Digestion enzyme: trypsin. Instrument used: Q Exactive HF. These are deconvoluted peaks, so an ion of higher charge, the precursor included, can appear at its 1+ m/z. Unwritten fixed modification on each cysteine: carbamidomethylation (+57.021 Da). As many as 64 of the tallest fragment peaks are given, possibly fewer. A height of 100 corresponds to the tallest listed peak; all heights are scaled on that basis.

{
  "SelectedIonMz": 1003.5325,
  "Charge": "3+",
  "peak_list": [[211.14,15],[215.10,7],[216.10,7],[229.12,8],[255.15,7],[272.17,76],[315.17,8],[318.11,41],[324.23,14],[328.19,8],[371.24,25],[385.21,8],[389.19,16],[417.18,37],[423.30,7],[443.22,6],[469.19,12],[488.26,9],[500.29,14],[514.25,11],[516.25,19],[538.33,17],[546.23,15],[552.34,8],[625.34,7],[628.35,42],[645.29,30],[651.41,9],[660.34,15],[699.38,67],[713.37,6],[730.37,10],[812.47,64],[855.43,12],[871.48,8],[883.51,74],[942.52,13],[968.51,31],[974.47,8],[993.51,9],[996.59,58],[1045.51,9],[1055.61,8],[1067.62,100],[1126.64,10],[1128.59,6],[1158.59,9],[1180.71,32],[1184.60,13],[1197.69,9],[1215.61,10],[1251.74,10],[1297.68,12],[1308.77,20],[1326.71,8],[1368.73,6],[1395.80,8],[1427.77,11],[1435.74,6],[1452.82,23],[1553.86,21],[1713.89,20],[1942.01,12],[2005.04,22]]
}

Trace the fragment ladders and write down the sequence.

Precursor at m/z 1003.5325 and 3+, hence neutral mass 3007.576 Da.

We read the y series from the C-terminus, starting from water plus a proton (19.018):
y2 272.17: +253.15 = a mass that would fit P + R
y3 371.24: +99.07 = V
y4 500.29: +129.05 = E
y5 628.35: +128.06 = Q
y6 699.38: +71.03 = A
y7 812.47: +113.09 = L/I
y8 883.51: +71.04 = A
y9 996.59: +113.08 = L/I
y10 1067.62: +71.03 = A
y11 1180.71: +113.09 = L/I
y12 1251.74: +71.03 = A
y13 1308.77: +57.03 = G
y14 1395.80: +87.03 = S
y15 1452.82: +57.02 = G
y16 1553.86: +101.04 = T
y17 1713.89: +160.03 = C(+57.02)
y19 1942.01: +228.12 = a mass that would fit D + L/I, or E + V
Spacing between the final y ion and MH+: 1066.57 = unidentified residues

b-ion ladder, read starting at the N-terminus, from a single proton (1.007):
b 318.11: +317.10 = a mass that would fit M + W
b 417.18: +99.07 = V
b 516.25: +99.07 = V
b 645.29: +129.04 = E
b 855.43: +210.14 = a mass that would fit L/I + P
b 968.51: +113.08 = L/I

Joining the ladders at b 968.51 and y 1942.01: 99.07 = V

Combined: [317.10]VVE[210.14]LV[228.12]CTGSGALALALAQEV[253.15]. These steps give only the mass of each gap. L = Leu or Ile.

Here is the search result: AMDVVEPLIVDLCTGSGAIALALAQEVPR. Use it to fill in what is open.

317.10 = AMD (calculated 317.105)
210.14 = PL (calculated 210.137)
228.12 = DL (calculated 228.111)
253.15 = PR (calculated 253.154)
Peptide mass: 3007.572 Da (calculated).

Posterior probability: 0.99
Ion assignments: 272.17 is y(2) +PR, 371.24 is y(3) +V, 500.29 is y(4) +E, 628.35 is y(5) +Q, 699.38 is y(6) +A, 812.47 is y(7) +L, 883.51 is y(8) +A, 996.59 is y(9) +L, 1067.62 is y(10) +A, 1180.71 is y(11) +I, 1251.74 is y(12) +A, 1308.77 is y(13) +G, 1395.80 is y(14) +S, 1452.82 is y(15) +G, 1553.86 is y(16) +T, 1713.89 is y(17) +C, 1942.01 is y(19) +DL, 318.11 is b(3) +AMD, 417.18 is b(4) +V, 516.25 is b(5) +V, 645.29 is b(6) +E, 855.43 is b(8) +PL, 968.51 is b(9) +I, 255.15 is y(2)-NH3, 389.19 is a(4), 488.26 is a(5), 211.14 is internal PL, 215.10 is internal DV, 216.10 is internal SGA, 229.12 is internal VE, 324.23 is internal PLI, 328.19 is internal VVE, 423.30 is internal PLIV, 443.22 is internal DVVE, 538.33 is internal PLIVD